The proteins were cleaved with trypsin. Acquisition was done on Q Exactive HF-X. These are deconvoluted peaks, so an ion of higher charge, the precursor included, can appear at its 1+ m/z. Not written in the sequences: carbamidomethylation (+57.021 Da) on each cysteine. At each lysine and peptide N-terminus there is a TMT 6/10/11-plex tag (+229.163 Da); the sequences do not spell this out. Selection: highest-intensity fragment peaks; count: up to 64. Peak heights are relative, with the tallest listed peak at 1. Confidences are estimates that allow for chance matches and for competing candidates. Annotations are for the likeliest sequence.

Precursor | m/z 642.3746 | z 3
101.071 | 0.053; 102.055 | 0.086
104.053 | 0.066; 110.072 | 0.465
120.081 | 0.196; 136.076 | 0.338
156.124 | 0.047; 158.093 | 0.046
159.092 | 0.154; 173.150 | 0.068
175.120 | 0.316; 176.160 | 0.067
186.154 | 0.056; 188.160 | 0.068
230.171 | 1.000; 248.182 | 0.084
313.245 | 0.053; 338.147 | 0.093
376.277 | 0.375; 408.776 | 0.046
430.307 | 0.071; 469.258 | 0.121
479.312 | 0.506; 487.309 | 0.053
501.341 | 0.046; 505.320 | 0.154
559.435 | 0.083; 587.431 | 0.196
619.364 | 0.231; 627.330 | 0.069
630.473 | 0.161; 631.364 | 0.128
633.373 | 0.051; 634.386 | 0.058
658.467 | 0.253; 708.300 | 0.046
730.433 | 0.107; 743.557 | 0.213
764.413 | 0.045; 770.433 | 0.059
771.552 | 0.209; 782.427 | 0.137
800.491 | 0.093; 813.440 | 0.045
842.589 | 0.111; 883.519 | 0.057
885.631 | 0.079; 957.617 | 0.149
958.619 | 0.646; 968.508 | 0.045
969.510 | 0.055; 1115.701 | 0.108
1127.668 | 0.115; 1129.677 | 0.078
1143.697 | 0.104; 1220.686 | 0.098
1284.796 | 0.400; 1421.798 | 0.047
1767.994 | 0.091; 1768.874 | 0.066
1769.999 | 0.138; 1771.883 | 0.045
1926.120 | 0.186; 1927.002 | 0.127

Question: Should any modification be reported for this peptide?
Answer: No.

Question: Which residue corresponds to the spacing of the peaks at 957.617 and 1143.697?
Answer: The step is 186.080; tryptophan (W) has residue mass 186.079 and matches it.

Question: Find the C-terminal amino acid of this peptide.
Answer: K = lysine.

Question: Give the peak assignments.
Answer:
376.277: y1
505.320: y2
619.364: y3
782.427: y4
968.508: y5
587.431: b1
658.467: b2
771.552: b3
842.589: b4
957.617: b5
479.312: b5 2+
1143.697: b6
487.309: y2-H2O
764.413: y4-H2O
559.435: a1
630.473: a2
743.557: a3
1115.701: a6
102.055: immonium E
136.076: immonium Y
159.092: immonium W
230.171: intact tag
969.510: y5 iso1

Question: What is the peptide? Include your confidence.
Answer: KAIADWYNEK
Match confidence: 99%

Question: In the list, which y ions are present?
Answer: y1, y2, y3, y4 and y5.

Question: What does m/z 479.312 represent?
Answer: The peak at m/z 479.312 is assigned to b5 2+, which represents the first 5 residues (KAIAD), charge 2+.